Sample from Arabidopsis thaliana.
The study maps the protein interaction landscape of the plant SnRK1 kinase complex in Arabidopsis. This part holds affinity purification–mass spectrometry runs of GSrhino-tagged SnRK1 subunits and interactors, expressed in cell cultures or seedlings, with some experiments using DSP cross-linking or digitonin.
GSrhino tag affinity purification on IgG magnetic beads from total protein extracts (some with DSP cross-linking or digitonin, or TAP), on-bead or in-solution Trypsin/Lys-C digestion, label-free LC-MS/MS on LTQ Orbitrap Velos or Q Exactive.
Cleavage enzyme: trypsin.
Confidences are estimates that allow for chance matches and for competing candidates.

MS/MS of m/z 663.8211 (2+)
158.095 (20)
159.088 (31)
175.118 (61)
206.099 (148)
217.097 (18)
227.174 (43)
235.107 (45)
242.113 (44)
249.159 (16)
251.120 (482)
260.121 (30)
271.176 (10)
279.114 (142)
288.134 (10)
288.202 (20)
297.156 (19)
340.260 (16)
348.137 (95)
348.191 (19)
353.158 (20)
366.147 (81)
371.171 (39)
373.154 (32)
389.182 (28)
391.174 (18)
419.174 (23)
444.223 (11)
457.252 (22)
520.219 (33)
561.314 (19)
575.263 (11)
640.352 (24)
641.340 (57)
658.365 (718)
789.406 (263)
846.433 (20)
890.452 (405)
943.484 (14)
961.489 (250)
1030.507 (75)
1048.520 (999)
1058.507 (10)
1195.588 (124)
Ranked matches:
#1 MFSATMPSWIR (0.99)
Molecular formula: C60H91N15O15S2; Calculated mass: 1325.6260 Da; Precursor error: +1.2 ppm; Backbone bonds with an ion: 9 of 10; Precursor neutral mass: 1325.628 Da; Specificity: one end was not made by the enzyme; Residues the ladder does not order: S8-W9
Labelled peaks: 1048.520 [y9], 658.365 [y5], 251.120 [a2], 890.452 [y7], 789.406 [y6], 961.489 [y8], 279.114 [b2], 1195.588 [y10], 348.137 [b3-H2O], 366.147 [b3], 1030.507 [y9-H2O], 175.118 [y1], 641.340 [y5-NH3], 235.107 [int. FS], 242.113 [int. SAT-H2O], 371.171 [int. PSW], 520.219 [b5-H2O], 260.121 [int. SAT], 640.352 [y5-H2O], 419.174 [b4-H2O], 457.252 [y3-NH3], 288.202 [y2], 353.158 [int. PSW-H2O], 561.314 [y4], 217.097 [int. FS-H2O], 943.484 [y8-H2O], 271.176 [y2-NH3]